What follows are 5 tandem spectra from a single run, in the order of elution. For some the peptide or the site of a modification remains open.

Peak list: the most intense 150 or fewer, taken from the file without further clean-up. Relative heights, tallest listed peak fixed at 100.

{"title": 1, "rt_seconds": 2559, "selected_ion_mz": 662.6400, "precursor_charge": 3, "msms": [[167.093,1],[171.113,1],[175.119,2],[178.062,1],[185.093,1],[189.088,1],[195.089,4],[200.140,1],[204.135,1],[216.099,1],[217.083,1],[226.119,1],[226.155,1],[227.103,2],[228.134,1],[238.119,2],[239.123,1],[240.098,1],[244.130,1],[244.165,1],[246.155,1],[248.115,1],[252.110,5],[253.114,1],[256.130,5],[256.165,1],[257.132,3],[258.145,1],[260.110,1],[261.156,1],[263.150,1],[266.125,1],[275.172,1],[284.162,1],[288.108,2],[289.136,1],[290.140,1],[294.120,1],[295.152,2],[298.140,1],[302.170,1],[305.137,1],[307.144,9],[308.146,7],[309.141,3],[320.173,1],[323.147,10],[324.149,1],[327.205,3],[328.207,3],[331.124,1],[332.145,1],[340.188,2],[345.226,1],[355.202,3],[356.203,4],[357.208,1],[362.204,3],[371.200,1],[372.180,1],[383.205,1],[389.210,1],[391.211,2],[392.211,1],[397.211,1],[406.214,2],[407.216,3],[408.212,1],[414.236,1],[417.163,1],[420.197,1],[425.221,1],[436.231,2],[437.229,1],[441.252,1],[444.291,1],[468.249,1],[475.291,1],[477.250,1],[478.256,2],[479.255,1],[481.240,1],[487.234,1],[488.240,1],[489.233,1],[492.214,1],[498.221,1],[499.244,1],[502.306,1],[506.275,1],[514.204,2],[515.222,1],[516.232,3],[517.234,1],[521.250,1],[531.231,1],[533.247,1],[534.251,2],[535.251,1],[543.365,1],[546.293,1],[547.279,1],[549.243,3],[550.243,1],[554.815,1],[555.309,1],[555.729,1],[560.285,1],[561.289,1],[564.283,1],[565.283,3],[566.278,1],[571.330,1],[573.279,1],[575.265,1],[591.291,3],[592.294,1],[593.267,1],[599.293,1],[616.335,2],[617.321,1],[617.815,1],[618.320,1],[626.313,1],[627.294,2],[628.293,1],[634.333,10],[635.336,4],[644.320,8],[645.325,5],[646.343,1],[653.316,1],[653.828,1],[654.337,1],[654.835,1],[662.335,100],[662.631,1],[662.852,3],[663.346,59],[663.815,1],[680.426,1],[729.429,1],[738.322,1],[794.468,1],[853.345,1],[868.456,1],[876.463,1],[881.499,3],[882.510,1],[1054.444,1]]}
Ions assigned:
261.156: y2
389.210: y3
502.306: y4
616.335: y5
729.429: y6
876.463: y7
738.322: b6
853.345: b7
555.729: b9 2+
244.130: y2-NH3
Candidate sequences:
1) MSM(+31.99)KEVDEQM(+15.99)LNIQNK	30%
Neutral mass: 1984.898 Da

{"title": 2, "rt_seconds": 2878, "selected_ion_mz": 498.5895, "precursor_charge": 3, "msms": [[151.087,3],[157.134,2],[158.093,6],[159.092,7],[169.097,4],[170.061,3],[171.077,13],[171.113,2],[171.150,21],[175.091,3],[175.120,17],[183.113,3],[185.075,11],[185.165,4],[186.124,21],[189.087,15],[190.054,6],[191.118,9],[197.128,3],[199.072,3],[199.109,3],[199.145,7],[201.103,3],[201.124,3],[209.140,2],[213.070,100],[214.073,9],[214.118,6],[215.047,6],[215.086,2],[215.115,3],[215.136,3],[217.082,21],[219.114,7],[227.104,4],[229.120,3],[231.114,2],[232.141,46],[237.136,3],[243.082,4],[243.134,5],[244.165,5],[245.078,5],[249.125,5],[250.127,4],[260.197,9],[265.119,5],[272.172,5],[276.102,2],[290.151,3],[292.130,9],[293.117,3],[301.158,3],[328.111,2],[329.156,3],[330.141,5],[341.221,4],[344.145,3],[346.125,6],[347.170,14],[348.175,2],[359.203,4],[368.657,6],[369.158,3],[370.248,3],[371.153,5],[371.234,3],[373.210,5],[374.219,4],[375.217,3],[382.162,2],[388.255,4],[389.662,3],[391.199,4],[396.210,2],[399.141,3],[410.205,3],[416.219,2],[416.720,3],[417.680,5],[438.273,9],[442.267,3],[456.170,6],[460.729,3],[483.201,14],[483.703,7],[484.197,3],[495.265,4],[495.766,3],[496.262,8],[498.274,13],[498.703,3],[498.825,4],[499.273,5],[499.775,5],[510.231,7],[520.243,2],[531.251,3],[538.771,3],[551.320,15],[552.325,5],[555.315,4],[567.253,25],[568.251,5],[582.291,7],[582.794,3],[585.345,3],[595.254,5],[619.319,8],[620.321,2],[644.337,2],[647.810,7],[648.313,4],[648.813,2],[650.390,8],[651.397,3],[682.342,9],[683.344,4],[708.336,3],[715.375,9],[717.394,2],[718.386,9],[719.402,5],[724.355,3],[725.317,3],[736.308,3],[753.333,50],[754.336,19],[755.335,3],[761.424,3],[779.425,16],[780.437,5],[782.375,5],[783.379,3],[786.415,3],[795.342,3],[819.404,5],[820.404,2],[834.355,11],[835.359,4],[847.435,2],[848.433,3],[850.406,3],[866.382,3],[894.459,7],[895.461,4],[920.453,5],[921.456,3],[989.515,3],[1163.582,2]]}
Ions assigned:
175.120: y1
272.172: y2
359.203: y3
496.262: y4
682.342: y5
819.404: y6
410.205: y6 2+
920.453: y7
460.729: y7 2+
538.771: y9 2+
1163.582: y10
582.291: y10 2+
647.810: y11 2+
199.145: b2
158.093: y1-NH3
171.150: a2
159.092: Imm-W
582.794: y10 2+ isotope
648.313: y11 2+ isotope
648.813: y11 2+ 2nd isotope
683.344: y5 isotope
820.404: y6 isotope
921.456: y7 isotope
Candidate sequences:
1) VVMSGVTHWHSPR picked at isotope +1	90%
Calculated monoisotopic mass: 1491.7405 Da
Cleavages seen: 10 of 12
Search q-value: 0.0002
Neutral mass: 1492.747 Da (M+1 peak)

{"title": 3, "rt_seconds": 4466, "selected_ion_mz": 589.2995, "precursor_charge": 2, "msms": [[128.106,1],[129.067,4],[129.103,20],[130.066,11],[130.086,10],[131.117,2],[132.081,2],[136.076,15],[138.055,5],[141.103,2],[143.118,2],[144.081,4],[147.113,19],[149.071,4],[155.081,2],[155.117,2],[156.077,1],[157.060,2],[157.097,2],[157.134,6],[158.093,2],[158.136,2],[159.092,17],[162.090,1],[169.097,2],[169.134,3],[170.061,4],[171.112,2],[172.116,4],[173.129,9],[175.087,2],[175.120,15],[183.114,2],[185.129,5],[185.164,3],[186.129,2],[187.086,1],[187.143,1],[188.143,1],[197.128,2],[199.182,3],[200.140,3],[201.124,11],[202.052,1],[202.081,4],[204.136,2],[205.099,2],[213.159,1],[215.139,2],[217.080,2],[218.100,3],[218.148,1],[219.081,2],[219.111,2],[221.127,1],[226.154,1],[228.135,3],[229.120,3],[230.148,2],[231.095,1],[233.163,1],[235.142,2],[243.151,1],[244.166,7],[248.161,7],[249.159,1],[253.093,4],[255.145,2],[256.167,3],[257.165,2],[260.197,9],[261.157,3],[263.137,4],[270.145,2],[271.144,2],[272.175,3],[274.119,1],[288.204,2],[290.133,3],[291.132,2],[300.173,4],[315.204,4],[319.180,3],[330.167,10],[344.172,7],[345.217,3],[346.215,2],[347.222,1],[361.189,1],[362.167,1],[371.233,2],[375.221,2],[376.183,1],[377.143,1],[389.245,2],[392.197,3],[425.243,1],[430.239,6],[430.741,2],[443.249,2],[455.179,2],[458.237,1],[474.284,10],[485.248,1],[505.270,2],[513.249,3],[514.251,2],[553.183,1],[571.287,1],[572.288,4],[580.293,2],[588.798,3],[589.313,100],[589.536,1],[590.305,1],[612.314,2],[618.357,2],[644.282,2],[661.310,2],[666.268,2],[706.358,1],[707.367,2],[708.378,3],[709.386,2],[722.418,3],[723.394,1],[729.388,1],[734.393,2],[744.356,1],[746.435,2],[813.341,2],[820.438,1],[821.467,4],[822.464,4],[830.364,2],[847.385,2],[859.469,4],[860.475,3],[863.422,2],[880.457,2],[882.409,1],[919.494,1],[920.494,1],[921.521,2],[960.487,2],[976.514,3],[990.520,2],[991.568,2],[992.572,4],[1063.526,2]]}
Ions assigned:
147.113: y1
248.161: y2
722.418: y6
859.469: y7
430.239: y7 2+
990.520: y8
455.179: b3
830.364: b6
129.103: y1-H2O
130.086: y1-NH3
230.148: y2-H2O
290.133: a2
580.293: parent-NH3 2+
588.798: parent 2+
159.092: Imm-W
430.741: y7 2+ isotope
860.475: y7 isotope
Candidate sequences:
1) WMHDLFVTK picked at isotope +1	99%
Calculated monoisotopic mass: 1175.5798 Da
Cleavages seen: 6 of 8
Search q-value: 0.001
Neutral mass: 1176.584 Da (M+1 peak)

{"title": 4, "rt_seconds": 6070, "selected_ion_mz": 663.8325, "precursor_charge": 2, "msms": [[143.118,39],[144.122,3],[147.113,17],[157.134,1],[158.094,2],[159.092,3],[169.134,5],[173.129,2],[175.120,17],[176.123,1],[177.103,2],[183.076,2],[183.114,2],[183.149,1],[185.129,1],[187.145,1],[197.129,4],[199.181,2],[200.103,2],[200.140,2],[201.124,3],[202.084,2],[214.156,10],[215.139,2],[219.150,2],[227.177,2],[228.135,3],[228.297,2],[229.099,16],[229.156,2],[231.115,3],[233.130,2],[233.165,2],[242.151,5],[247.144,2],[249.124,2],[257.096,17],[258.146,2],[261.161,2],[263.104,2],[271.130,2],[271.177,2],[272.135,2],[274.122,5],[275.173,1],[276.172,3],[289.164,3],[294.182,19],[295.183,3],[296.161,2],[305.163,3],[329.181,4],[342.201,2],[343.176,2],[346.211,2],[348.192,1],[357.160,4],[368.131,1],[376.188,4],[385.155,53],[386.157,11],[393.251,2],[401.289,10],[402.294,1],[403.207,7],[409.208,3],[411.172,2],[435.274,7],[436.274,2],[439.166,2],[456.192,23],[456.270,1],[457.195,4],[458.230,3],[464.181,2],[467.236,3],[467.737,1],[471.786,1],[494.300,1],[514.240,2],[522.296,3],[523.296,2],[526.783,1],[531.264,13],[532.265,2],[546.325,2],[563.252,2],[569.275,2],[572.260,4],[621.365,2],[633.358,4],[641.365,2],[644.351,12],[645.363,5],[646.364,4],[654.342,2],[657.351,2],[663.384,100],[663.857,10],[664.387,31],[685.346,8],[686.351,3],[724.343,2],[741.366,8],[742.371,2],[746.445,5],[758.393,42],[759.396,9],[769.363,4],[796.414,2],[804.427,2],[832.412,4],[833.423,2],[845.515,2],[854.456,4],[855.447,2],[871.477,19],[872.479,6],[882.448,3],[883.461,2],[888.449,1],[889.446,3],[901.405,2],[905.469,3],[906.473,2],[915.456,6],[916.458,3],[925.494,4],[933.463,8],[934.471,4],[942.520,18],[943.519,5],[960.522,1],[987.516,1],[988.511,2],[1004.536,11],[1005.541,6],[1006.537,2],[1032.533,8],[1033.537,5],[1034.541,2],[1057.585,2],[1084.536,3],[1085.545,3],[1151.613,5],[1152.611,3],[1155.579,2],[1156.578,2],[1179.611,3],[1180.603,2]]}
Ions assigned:
175.120: y1
289.164: y2
403.207: y3
531.264: y4
644.351: y5
758.393: y6
871.477: y7
942.520: y8
257.096: b2
385.155: b3
456.192: b4
569.275: b5
796.414: b7
158.094: y1-NH3
514.240: y4-NH3
741.366: y6-NH3
854.456: y7-NH3
925.494: y8-NH3
368.131: b3-NH3
439.166: b4-NH3
229.099: a2
357.160: a3
157.134: internal AL-CO
185.129: internal AL
200.103: internal QA
200.140: internal LN-CO
214.156: internal LQ-CO
228.135: internal LN
242.151: internal LQ
176.123: y1 isotope
386.157: b3 isotope
457.195: b4 isotope
532.265: y4 isotope
742.371: y6-NH3 isotope
759.396: y6 isotope
872.479: y7 isotope
943.519: y8 isotope
Candidate sequences:
1) C(+39.99)LQALNLQNNR	75%
Neutral mass: 1325.650 Da

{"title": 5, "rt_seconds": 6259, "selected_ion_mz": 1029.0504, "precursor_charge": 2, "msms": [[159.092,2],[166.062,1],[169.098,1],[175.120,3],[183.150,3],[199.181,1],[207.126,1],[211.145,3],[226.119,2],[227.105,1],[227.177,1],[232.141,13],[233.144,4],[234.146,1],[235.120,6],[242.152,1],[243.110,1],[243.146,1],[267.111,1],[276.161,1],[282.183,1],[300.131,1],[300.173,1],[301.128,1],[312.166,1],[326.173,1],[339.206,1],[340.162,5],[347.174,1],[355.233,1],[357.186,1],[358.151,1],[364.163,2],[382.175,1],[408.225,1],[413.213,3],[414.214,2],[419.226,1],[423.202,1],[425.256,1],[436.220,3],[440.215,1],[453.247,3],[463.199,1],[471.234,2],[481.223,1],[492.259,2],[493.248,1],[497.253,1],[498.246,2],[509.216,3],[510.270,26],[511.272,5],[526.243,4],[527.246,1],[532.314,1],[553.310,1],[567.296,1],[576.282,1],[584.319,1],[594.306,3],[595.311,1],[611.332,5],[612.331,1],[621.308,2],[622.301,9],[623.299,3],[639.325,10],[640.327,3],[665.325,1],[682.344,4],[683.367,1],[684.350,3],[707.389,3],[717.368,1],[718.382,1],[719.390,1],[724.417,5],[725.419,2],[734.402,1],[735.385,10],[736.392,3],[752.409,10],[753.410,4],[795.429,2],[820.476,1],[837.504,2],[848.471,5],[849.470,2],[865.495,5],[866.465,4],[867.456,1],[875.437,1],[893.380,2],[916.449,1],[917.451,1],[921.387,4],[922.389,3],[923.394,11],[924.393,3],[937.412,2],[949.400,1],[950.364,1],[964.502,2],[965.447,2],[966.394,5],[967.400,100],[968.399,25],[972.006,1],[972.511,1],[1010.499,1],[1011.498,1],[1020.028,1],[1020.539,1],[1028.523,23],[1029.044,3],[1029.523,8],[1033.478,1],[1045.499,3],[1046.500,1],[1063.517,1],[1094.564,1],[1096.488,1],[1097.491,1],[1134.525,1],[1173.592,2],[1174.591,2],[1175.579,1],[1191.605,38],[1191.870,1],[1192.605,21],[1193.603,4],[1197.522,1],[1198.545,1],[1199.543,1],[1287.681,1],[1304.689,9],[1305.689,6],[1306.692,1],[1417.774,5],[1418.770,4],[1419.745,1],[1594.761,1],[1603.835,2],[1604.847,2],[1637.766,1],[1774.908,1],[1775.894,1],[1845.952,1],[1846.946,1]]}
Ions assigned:
413.213: y3
510.270: y4
1094.564: y9
1191.605: y10
1603.835: y13
1774.908: y15
1845.952: y16
972.006: y17 2+
211.145: b2
282.183: b3
339.206: b4
453.247: b5
639.325: b6
752.409: b7
865.495: b8
1304.689: b12
1417.774: b13
492.259: y4-H2O
493.248: y4-NH3
1173.592: y10-H2O
1174.591: y10-NH3
436.220: b5-NH3
621.308: b6-H2O
622.301: b6-NH3
734.402: b7-H2O
735.385: b7-NH3
848.471: b8-NH3
1287.681: b12-NH3
183.150: a2
611.332: a6
724.417: a7
837.504: a8
1020.028: parent-NH3 2+
169.098: internal PA
199.181: internal LI-CO
207.126: internal PH-CO
226.119: internal PAG
227.105: internal PE
227.177: internal LI
235.120: internal PH
243.110: internal AGN
267.111: internal HE
300.173: internal WL
301.128: internal NW
326.173: internal PEV
340.162: internal PAGN
358.151: internal GNW
364.163: internal EPH
414.214: internal NWL
440.215: internal PEVN
471.234: internal GNWL
526.243: internal PAGNW
682.344: internal PEVNLE
159.092: Imm-W
511.272: y4 isotope
527.246: internal PAGNW isotope
612.331: a6 isotope
623.299: b6-NH3 isotope
640.327: b6 isotope
725.419: a7 isotope
736.392: b7-NH3 isotope
753.410: b7 isotope
849.470: b8-NH3 isotope
972.511: y17 2+ isotope
1192.605: y10 isotope
1193.603: y10 2nd isotope
1305.689: b12 isotope
1306.692: b12 2nd isotope
1418.770: b13 isotope
1604.847: y13 isotope
1846.946: y16 isotope
Candidate sequences:
1) LPAGNWLIPEVNLEPHEK picked at isotope +1	99%
Calculated monoisotopic mass: 2055.0789 Da
Cleavages seen: 13 of 17
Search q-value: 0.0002
Neutral mass: 2056.086 Da (M+1 peak)

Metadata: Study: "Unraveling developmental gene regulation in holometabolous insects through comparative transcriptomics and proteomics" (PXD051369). Species sampled: Bombyx mori. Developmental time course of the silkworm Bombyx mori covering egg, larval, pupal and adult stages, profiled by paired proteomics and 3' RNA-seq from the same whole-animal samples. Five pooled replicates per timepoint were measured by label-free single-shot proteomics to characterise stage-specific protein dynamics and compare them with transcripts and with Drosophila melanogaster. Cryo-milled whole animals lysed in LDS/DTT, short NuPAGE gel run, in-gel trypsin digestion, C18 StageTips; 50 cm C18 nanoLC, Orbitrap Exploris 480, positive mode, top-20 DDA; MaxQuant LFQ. Sample details: material: whole animal; time: pupa, day 3 post-pupation; stage: pupa. The digestion used trypsin. Acquisition: HCD on Orbitrap Exploris 480.